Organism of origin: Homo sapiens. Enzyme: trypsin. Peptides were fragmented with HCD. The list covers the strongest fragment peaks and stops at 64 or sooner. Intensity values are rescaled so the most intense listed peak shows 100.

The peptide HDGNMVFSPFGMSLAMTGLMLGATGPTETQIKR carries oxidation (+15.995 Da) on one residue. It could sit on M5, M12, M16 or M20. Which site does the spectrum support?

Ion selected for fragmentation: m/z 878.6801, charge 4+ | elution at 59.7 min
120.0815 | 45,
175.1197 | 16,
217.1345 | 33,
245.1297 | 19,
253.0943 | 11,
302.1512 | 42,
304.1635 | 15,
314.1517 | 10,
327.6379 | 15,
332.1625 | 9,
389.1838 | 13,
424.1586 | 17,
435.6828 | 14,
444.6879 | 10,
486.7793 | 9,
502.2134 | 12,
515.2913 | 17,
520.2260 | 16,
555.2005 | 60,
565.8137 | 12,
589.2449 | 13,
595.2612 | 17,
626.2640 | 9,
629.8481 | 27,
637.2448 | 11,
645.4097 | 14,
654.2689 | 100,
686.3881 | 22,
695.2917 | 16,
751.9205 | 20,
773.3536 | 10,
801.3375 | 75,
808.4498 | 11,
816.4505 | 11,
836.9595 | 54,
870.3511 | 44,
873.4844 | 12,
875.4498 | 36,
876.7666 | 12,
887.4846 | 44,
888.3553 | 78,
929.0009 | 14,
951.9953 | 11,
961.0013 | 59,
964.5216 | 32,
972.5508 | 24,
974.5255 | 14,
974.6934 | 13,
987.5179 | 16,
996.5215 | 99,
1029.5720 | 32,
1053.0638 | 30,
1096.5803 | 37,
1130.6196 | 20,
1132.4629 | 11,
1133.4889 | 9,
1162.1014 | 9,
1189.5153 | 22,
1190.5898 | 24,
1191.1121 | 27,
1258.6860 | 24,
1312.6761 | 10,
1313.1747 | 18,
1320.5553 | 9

M16 bears the modification, and the peptide is HDGNMVFSPFGMSLAM(+15.99)TGLMLGATGPTETQIKR. A fit to y18++ at 961.0013, y19++ at 996.5215 and y21++ at 1096.5803 is obtained with M16 and not with M12. A modification at M16 accounts for y15++ at 808.4498, y16++ at 836.9595 and y17++ at 887.4846, whereas one at M20 does not. Judged by b6 at 654.2689, b7 at 801.3375 and y19++ at 996.5215, the fit is to M16 and not to M5.

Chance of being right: 99%
Explained peaks: {"y1": 175.1197, "y5": 645.4097, "y8": 972.5508, "y8++": 486.7793, "y9": 1029.5720, "y9++": 515.2913, "y10": 1130.6196, "y10++": 565.8137, "y12": 1258.6860, "y12++": 629.8481, "y13++": 686.3881, "y15++": 808.4498, "y16++": 836.9595, "y17++": 887.4846, "y18++": 961.0013, "y19++": 996.5215, "y20++": 1053.0638, "y21++": 1096.5803, "y22++": 1162.1014, "y25++": 1312.6761, "y25+++": 875.4498, "b2": 253.0943, "b4": 424.1586, "b5": 555.2005, "b6": 654.2689, "b6++": 327.6379, "b7": 801.3375, "b8++": 444.6879, "b11": 1189.5153, "b11++": 595.2612, "b12": 1320.5553, "y18-CH4SO++": 929.0009, "y18-H2O++": 951.9953, "y19-CH4SO++": 964.5216, "y19-H2O++": 987.5179, "b6-NH3": 637.2448, "b8-H2O++": 435.6828, "b13-H2O++": 695.2917, "internal-PF-CO": 217.1345, "internal-PF": 245.1297, "internal-PFG": 302.1512, "internal-FSP-H2O": 314.1517, "internal-FSP": 332.1625, "internal-SPFG": 389.1838, "internal-PFGMS": 520.2260, "F immonium": 120.0815, "y25++ isotope": 1313.1747}